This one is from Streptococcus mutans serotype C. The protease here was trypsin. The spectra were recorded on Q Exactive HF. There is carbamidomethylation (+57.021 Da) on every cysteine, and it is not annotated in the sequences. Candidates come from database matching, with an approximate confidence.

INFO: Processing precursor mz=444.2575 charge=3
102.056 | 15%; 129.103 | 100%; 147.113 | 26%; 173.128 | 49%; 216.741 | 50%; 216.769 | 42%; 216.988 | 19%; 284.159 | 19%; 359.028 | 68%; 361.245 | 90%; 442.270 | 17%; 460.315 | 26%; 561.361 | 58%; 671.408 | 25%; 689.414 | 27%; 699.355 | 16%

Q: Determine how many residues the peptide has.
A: Residues: 13.

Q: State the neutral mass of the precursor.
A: Taking the proton mass 1.00728 off the m/z and then multiplying by 3 gives 1329.751 Da.

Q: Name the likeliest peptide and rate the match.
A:
- AKLEEAGATVTLK	99%

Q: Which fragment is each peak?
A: imm. E at 102.056; y1-H2O at 129.103; y1 at 147.113; y3 at 361.245; b4 at 442.270; y4 at 460.315; y5 at 561.361; y7-H2O at 671.408; y7 at 689.414; b7 at 699.355

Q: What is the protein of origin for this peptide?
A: Large ribosomal subunit protein bL12 (rplL, Q8DUG9), residues 110 to 122.

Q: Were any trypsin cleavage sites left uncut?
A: 1 (after K2).

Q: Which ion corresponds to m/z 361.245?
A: The identity of the m/z 361.245 peak is y3: the last 3 residues (TLK), charge 1+.

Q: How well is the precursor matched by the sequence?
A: Against the calculated m/z of 444.2574, the error is +0.2 ppm.